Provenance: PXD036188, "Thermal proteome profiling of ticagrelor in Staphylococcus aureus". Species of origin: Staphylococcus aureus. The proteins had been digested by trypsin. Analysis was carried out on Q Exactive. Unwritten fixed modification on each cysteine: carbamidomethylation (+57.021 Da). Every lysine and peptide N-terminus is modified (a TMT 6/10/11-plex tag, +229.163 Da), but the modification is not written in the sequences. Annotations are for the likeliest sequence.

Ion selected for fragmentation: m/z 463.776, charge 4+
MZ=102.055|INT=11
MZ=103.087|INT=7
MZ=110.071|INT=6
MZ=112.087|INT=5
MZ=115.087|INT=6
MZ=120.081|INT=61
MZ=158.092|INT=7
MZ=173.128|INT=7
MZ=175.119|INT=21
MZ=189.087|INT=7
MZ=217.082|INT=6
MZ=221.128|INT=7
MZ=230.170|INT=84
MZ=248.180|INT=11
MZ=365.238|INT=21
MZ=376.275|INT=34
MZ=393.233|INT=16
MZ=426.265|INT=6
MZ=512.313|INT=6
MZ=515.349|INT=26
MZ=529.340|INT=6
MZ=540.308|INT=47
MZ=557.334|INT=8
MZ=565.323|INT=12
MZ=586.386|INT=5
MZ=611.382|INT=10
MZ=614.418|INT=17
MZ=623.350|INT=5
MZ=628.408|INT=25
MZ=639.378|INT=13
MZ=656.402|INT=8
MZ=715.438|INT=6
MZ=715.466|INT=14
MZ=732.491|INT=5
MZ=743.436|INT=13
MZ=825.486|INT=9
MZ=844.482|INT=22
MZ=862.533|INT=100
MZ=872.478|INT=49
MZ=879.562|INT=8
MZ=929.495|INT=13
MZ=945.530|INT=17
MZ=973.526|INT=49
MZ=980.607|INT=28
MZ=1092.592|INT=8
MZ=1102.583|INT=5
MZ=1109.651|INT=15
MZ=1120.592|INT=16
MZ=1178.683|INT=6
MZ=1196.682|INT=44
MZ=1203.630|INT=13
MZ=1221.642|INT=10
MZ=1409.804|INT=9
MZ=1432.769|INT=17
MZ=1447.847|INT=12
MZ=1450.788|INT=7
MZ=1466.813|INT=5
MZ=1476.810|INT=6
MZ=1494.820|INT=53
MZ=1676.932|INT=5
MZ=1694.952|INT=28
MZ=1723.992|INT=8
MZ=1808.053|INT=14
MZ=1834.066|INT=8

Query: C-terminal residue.
Lysine, i.e. K.

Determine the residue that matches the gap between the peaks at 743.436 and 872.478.
Here the gap is 129.042, a match for glutamate (E) with its residue mass of 129.043.

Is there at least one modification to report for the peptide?
No, none.

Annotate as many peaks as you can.
376.28: y1 +K | 732.49: y4 +TVR | 879.56: y5 +F | 980.61: y6 +T | 1109.65: y7 +E | 1196.68: y8 +S | 1409.80: y11 +GGV | 1466.81: y12 +G | 557.33: b4 | 656.40: b5 +V | 743.44: b6 +S | 872.48: b7 +E | 973.53: b8 +T | 1120.59: b9 +F | 1221.64: b10 +T | 1476.81: b12 +VR | 515.35: y2-NH3 | 614.42: y3-NH3 | 715.47: y4-NH3 | 862.53: y5-NH3 | 426.27: b2-NH3 | 540.31: b4-NH3 | 639.38: b5-NH3 | 1102.58: b9-H2O | 1203.63: b10-H2O | 529.34: a4 | 628.41: a5 | 715.44: a6 | 844.48: a7 | 945.53: a8 | 1092.59: a9 | 189.09: internal SE-CO | 217.08: internal SE | 102.06: imm(E) | 112.09: imm(R-NH3) | 120.08: imm(F) | 230.17: intact tag

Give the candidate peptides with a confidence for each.
RGGGVSETFTVRK
Posterior probability: 99%

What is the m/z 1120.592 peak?
The ion observed at m/z 1120.592 is b9. It represents the first 9 residues (RGGGVSETF), charge 1+.

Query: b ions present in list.
b4, b5, b6, b7, b8, b9, b10 and b12.